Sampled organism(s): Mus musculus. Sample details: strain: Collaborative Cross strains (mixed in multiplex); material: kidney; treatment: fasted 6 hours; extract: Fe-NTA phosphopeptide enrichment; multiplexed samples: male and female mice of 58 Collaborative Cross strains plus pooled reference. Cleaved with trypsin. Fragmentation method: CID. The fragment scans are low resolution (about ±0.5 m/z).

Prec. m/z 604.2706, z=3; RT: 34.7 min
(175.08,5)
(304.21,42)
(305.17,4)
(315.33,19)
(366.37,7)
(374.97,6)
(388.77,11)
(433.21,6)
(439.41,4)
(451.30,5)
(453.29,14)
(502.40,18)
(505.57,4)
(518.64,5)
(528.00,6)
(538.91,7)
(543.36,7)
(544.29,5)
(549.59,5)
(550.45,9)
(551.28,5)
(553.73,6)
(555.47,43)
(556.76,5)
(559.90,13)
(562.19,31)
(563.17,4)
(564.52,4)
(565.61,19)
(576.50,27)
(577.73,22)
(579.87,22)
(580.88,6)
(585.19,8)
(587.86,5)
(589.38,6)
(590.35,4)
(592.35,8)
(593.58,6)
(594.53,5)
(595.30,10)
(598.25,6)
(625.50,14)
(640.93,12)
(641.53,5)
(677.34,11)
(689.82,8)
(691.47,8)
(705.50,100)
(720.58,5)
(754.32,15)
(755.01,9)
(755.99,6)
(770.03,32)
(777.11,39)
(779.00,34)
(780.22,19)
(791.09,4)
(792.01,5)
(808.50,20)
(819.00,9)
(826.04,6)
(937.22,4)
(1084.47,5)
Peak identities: y1 +R (175.08), y2 +E (304.21), y3 +E (433.21), y4 +E (562.19), y5 +D (677.34), y6 +M (808.50), y8 +FE (1084.47), b5++ (502.40), b7++ +MD (625.50), b8++ +E (689.82), b9++ +E (754.32), b10++ +E (819.00), b3-H3PO4++ (315.33), b4-H3PO4++ (388.77), b5-H3PO4++ (453.29), b7-H3PO4++ (576.50), b8-H3PO4++ (640.93), b9-H3PO4++ (705.50), b10-H3PO4++ (770.03), y4 M+1 (563.17)
Best match: [+304.2071]-RVS[+79.9663]FEMDEEER
Estimated confidence: firm
Mods: a TMTpro tag on the N-terminus and phosphorylation on S3; Chemical formula: C66[13C]7H117N18[15N]2O29PS; Calculated mass: 1809.7929 Da; Explained intensity: 49%; Cleavages seen: 7 of 10; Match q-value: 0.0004; From protein: MICOS complex subunit Mic25 (Chchd6, Q91VN4); Measured neutral mass: 1809.790 Da